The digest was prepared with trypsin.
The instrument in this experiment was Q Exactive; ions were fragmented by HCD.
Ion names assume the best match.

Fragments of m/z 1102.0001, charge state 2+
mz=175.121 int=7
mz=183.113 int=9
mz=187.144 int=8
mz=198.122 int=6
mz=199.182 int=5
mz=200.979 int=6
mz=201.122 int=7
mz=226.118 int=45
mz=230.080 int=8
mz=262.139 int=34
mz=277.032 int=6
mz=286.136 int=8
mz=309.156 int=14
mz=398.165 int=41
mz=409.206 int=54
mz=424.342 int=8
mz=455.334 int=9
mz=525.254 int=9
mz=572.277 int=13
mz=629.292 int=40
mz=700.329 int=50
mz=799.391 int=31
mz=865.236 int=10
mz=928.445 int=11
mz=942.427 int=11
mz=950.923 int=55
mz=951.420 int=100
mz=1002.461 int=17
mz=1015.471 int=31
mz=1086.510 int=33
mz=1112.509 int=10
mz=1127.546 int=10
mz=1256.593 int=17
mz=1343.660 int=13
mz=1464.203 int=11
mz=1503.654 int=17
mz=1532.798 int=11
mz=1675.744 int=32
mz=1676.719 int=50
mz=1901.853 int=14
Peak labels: 262.139: y_2; 409.206: y_3; 572.277: y_4; 629.292: y_5; 700.329: y_6; 799.391: y_7; 928.445: y_8; 1015.471: y_9; 1086.510: y_10; 1256.593: y_12; 1343.660: y_13; 1503.654: y_14; 1675.744: y_16; 950.923: y_18(2+); 201.122: b_2; 942.427: y_18-NH3(2+); 183.113: b_2-H2O; 198.122: internal PQ-CO; 226.118: internal PQ; 398.165: internal PQGD; 951.420: y_18(2+) iso1
Proposed sequence: LSTPQGDC[Carbamidomethyl]SGLASEVAGYFDK isolated at M+1
Est. probability: 85%
Next best: LSTPQ[Deamidated]GDC[Carbamidomethyl]SGLASEVAGYFDK, 5%
Deamidation and a 13C precursor both add about 1 Da.
PTMs: carbamidomethylation on C8; Molecular formula: C94H144N24O35S; Theoretical neutral mass: 2200.9947 Da; Observed mass: 2201.986 Da (M+1 peak)